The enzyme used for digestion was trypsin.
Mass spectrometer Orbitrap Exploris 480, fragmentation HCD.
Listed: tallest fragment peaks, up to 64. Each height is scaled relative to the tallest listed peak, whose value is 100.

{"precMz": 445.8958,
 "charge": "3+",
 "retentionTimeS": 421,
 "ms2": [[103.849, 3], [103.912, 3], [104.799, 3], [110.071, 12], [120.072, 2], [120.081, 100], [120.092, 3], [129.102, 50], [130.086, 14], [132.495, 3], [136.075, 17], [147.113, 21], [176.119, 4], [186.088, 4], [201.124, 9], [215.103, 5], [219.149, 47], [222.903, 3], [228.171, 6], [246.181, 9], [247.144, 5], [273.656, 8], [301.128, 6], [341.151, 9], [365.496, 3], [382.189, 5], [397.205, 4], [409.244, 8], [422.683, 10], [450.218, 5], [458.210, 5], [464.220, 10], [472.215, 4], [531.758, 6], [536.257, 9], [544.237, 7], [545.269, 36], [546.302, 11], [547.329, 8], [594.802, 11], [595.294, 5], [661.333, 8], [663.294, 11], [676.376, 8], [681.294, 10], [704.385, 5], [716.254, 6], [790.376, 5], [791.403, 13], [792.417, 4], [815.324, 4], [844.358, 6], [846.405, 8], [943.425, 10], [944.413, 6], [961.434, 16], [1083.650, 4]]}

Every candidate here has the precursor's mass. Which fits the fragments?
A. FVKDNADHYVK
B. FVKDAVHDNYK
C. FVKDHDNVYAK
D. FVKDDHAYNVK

Best fit: A

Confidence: secure, 99%
Fragment annotation: [(110.071, "imm. H"), (120.081, "imm. F"), (129.102, "y1-18"), (130.086, "y1-17"), (136.075, "imm. Y"), (147.113, "y1"), (186.088, "NA internal"), (219.149, "a2"), (228.171, "y2-18"), (246.181, "y2"), (247.144, "b2"), (273.656, "y4^2"), (301.128, "HY internal"), (409.244, "y3"), (464.220, "b8^2"), (472.215, "y8-18^2"), (545.269, "y9^2"), (546.302, "y4"), (594.802, "y10^2"), (661.333, "y5"), (790.376, "b7"), (846.405, "y7"), (943.425, "y8-18"), (944.413, "y8-17"), (961.434, "y8")]